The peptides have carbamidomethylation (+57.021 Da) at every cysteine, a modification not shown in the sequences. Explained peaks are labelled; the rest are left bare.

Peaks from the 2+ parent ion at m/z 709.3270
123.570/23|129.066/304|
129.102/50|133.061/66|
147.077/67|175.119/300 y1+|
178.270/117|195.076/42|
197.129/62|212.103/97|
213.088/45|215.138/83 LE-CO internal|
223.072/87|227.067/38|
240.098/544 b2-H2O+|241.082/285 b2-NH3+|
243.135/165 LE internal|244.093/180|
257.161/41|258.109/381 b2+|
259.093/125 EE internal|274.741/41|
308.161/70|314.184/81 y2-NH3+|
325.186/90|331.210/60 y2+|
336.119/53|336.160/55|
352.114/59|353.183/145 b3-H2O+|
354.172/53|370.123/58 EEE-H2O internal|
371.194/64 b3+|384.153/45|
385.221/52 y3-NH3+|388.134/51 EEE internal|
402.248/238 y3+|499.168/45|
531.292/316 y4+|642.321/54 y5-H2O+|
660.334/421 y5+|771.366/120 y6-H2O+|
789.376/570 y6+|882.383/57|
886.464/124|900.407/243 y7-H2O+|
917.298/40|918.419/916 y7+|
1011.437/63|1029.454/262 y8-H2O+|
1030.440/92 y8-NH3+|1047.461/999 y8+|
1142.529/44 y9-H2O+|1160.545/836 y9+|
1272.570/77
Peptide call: EQLEEEEEAK[Formyl]R
Chance of being right: 0.90
Other contenders: none in contention
Calculated mass: 1416.6369 Da
Precursor mass error: +1.8 ppm
Explained intensity: 78%
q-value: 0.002
Protein: Myosin-9 (Myh9, Q8VDD5)
Protein positions: 1343-1353
Protein's organism: Mus musculus
Measured neutral mass: 1416.639 Da

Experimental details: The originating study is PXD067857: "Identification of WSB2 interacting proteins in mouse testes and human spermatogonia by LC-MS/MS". Organisms in this study: Homo sapiens and Mus musculus. Recorded for this sample: material: testis lysate; treatment: anti-WSB2 pull-down. The proteins underwent trypsin digestion. Tandem mass spectra were obtained on Orbitrap Fusion Lumos. Fragments with a clear isotope pattern were recalculated as singly charged ions.